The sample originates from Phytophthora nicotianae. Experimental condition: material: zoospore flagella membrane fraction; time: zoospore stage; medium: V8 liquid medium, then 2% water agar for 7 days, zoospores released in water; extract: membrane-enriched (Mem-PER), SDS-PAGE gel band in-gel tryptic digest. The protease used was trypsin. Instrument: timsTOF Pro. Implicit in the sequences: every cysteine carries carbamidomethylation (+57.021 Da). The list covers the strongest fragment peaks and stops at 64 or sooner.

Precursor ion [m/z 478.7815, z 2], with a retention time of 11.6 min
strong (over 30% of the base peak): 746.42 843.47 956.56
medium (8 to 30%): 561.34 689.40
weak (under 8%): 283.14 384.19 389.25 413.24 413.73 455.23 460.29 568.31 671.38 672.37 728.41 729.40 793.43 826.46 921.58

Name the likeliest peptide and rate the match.
IPGQTAITR (0.99)

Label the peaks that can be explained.
- 283.14: internal-PGQ
- 384.19: internal-PGQT
- 389.25: y3
- 413.24: y8-H2O(2+)
- 413.73: y8-NH3(2+)
- 455.23: internal-PGQTA
- 460.29: y4
- 561.34: y5
- 568.31: b6
- 671.38: y6-H2O
- 672.37: y6-NH3
- 689.40: y6
- 728.41: y7-H2O
- 729.40: y7-NH3
- 746.42: y7
- 843.47: y8
- 956.56: precursor

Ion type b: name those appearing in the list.
b6.

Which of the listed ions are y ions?
y3, y4, y5, y6, y7 and y8.